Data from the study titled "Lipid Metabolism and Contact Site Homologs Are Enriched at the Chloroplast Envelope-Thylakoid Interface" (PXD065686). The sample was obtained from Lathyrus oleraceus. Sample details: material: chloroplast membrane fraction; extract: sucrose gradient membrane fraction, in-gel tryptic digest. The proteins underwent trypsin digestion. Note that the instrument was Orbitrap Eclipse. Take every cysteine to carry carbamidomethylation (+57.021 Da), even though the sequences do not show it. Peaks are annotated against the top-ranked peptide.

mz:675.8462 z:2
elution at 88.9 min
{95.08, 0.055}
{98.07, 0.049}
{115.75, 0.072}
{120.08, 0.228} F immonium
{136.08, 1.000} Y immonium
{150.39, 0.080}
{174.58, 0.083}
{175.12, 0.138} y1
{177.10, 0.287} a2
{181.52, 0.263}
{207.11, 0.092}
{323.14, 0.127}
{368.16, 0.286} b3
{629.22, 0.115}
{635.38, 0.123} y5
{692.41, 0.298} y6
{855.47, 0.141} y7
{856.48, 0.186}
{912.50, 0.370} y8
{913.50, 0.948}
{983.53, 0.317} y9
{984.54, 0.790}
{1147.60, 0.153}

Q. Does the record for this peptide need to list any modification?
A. No, none.

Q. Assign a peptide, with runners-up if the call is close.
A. GFYAGYGSFLLR [near certain, 99%]

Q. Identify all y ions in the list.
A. y1, y5, y6, y7, y8 and y9.